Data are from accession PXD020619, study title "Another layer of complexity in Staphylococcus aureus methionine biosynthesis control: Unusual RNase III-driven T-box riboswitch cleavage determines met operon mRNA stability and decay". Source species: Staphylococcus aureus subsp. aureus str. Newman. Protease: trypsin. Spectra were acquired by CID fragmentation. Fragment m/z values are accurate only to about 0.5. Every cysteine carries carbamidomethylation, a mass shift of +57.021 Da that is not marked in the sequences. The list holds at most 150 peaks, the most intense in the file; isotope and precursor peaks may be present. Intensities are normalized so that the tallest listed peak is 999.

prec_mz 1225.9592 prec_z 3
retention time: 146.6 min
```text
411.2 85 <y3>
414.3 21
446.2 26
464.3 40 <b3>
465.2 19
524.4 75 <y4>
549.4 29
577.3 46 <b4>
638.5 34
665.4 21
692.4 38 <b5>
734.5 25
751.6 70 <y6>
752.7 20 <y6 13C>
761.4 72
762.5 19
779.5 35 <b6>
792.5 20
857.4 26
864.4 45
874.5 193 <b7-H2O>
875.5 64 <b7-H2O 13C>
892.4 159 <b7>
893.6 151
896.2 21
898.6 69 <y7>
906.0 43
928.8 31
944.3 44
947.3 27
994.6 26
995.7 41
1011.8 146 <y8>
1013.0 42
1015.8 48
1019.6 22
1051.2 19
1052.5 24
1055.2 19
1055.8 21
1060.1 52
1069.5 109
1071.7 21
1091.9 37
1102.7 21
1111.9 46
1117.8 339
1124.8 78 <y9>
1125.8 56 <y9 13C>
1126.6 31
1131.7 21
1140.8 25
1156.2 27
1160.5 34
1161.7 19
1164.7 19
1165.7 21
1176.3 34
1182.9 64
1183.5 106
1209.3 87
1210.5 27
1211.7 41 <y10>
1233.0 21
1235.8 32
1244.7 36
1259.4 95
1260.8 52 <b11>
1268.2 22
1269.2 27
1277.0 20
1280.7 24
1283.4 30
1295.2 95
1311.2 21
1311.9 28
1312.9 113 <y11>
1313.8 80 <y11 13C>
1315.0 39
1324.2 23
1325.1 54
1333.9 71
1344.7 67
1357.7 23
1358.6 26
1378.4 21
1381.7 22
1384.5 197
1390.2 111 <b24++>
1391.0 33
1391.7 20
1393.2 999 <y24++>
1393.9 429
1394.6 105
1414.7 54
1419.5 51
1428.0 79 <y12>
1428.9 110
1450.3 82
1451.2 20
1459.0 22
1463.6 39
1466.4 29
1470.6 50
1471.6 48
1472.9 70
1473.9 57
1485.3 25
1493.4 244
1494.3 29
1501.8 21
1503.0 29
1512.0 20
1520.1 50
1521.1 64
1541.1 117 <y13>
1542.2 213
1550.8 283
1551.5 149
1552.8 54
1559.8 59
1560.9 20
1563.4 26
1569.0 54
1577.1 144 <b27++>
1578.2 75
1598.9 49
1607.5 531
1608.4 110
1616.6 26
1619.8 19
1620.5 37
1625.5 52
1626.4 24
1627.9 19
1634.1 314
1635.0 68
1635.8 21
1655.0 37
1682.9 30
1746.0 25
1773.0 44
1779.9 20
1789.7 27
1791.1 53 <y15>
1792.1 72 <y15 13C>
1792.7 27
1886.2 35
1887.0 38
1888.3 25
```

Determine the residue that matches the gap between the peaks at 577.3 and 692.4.
The gap is 115.1, which matches aspartate (D), residue mass 115.0.

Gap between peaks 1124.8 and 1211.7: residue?
Difference 86.9, in line with serine (S) (residue mass 87.0).

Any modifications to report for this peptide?
Yes, record a heavy SILAC label on R31.

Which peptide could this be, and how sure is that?
YYHLDSIPVGDFSLYDHILDTSLLFNIIPER(+10) (firm)

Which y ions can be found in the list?
y3, y4, y6, y7, y8, y9, y10, y11, y12, y13, y15 and y24.